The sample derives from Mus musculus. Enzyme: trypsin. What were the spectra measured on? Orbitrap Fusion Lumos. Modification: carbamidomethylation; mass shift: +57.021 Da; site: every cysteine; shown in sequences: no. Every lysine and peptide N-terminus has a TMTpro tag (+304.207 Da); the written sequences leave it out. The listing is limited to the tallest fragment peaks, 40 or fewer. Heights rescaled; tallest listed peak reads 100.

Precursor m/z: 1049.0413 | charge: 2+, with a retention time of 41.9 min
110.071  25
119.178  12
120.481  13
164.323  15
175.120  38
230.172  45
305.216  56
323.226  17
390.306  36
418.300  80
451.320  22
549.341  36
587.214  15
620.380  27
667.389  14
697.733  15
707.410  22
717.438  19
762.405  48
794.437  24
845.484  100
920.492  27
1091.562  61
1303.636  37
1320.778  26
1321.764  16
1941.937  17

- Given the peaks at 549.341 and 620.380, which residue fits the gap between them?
  They sit 71.039 apart, and that matches alanine (A) (residue mass 71.037).

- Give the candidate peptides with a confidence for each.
  IMASSPDMDQATVSALR - firm

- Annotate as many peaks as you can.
  - y8, 845.484
- b1, 418.300
- y10, 1091.562
- tag ion, 305.216
- y1, 175.120
- y12, 1303.636
- a1, 390.306
- b2, 549.341
- b3, 620.380
- b5, 794.437
- b4, 707.410
- y7, 717.438
- int. PDMDQ, 587.214

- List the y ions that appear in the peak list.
  y1, y7, y8, y10 and y12.

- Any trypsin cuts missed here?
  No, none.

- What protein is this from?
  Pyrroline-5-carboxylate reductase 1, mitochondrial (Pycr1, Q922W5), residues 30 to 46.

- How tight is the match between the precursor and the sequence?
  That is an error of +5.4 ppm, since the calculated m/z is 1049.0356.